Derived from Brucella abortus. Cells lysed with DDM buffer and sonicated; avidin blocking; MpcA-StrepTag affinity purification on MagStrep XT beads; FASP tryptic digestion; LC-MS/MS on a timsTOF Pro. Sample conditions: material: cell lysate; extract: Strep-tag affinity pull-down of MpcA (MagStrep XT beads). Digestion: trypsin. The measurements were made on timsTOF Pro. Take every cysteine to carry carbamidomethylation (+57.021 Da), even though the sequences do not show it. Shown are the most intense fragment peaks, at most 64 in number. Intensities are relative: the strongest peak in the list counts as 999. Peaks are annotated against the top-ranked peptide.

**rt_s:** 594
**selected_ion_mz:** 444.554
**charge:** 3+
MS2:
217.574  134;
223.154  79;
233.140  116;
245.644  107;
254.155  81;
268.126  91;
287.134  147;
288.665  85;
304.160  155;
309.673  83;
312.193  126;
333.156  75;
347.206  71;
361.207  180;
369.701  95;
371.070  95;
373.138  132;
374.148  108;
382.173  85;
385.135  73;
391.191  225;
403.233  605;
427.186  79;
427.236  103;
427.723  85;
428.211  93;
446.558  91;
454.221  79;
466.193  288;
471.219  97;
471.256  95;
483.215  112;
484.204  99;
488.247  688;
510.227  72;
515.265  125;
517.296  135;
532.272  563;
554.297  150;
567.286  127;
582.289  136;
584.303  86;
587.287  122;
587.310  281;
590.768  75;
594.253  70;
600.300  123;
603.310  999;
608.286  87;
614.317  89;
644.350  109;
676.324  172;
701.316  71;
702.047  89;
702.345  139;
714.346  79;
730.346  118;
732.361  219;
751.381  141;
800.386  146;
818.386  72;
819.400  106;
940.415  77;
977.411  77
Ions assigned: {"304.160": "y2 +ER", "403.233": "y3 +V", "532.272": "y4 +E", "603.310": "y5 +A", "732.361": "y6 +E", "471.256": "b4", "600.300": "b5 +E", "800.386": "b7 +EA", "287.134": "y2-NH3", "714.346": "y6-H2O", "608.286": "y10-NH3++", "582.289": "b5-H2O", "373.138": "internal ENE"}
Proposed sequence: VKENEEAEVER (almost certain, 99%)
Mods: none
Chemical formula: C54H90N16O23
Share of listed intensity explained: 36%
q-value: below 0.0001
Source protein: RNA polymerase sigma factor RpoD (rpoD, Q57C32)
Observed mass: 1330.640 Da